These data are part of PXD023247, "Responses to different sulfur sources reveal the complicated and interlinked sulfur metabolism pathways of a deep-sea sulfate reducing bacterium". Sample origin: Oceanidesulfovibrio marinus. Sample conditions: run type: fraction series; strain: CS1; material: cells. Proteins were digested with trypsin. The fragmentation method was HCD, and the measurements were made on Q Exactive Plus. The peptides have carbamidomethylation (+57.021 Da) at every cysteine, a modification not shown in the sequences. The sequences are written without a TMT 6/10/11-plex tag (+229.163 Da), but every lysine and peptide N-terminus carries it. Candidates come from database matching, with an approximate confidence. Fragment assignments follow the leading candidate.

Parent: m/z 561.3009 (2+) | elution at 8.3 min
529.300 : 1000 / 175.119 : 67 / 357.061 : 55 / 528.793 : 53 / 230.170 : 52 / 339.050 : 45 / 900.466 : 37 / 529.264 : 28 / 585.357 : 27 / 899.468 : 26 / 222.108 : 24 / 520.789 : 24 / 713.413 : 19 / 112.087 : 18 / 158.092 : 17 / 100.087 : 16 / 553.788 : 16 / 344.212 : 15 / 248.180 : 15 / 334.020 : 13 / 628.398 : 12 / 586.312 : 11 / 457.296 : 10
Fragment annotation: 112.087 R-17 immonium | 158.092 y1-17 | 175.119 y1 | 230.170 cleaved tag | 344.212 b1 | 457.296 b2 | 529.300 parent-64^2 | 585.357 b3 | 713.413 b4
Peptide candidates:
  NLQQSM[Oxidation]R: 90%
Mods: oxidation on M6; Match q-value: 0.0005; From protein: Chemotaxis protein (DQK91_20295, A0A6P1ZBX9); Protein positions: 84-90; Observed mass: 1120.587 Da; Order not fixed by the main ion series: S5-M6